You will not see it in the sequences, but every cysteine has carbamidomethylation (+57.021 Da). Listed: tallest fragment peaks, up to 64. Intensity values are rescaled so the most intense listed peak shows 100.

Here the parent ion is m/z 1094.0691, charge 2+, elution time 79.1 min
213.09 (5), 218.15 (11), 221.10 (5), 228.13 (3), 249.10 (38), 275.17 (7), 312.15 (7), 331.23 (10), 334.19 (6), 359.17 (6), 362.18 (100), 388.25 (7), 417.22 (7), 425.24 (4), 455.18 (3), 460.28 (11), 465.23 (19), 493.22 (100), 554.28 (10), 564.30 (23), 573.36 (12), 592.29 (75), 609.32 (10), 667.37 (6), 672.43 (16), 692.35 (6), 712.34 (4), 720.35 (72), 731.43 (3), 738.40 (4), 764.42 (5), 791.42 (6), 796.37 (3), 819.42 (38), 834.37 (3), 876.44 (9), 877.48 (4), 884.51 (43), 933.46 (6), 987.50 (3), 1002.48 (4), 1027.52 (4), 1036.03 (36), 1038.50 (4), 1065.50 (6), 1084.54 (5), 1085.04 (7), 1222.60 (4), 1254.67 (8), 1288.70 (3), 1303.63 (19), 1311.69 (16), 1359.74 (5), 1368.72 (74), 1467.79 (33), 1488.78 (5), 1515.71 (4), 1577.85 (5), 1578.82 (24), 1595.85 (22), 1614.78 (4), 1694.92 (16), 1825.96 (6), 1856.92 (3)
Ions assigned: 218.15 is y2, 331.23 is y3, 460.28 is y4, 573.36 is y5, 672.43 is y6, 884.51 is y8, 1254.67 is y11, 1311.69 is y12, 1368.72 is y13, 1467.79 is y14, 1595.85 is y15, 1694.92 is y16, 1825.96 is y17, 249.10 is b2, 362.18 is b3, 493.22 is b4, 592.29 is b5, 720.35 is b6, 819.42 is b7, 876.44 is b8, 933.46 is b9, 1303.63 is b12, 1515.71 is b14, 1614.78 is b15, 1856.92 is b17, 1577.85 is y15-H2O, 1578.82 is y15-NH3, 221.10 is a2, 334.19 is a3, 465.23 is a4, 564.30 is a5, 692.35 is a6, 791.42 is a7, 228.13 is internal-VQ, 312.15 is internal-PDV, 359.17 is internal-MVQ, 425.24 is internal-LPDV, 554.28 is internal-PDVLE, 667.37 is internal-PDVLEL
Sequences that fit:
1. [Gln->pyro-Glu]-QHLMVQVGGCPLPDVLELAK [very strong]
Elemental formula: C97H159N25O28S2
Explained intensity: 85%
Backbone bonds with an ion: 14 of 19
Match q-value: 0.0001
From protein: N-acetylneuraminate lyase (PSYICH_LOCUS7811, A0A9P0CSU4)
Residues: 76-95
Taxon: Psylliodes chrysocephalus
Observed mass: 2186.124 Da
Order not fixed by the main ion series: Q1-H2, C10-L12, P13-D14, A19-K20
Likely interfering peptide: DPNQDKEAQEWIETILGAK [z=2] - 213.09 is b2, 275.17 is y3, 388.25 is y4, 455.18 is b4, 731.43 is y7

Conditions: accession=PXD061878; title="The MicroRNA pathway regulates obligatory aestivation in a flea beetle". In terms of species, the sample is from Psylliodes chrysocephalus. The enzyme used for digestion was trypsin. The mass spectrometer used was Q Exactive, with HCD as the fragmentation method.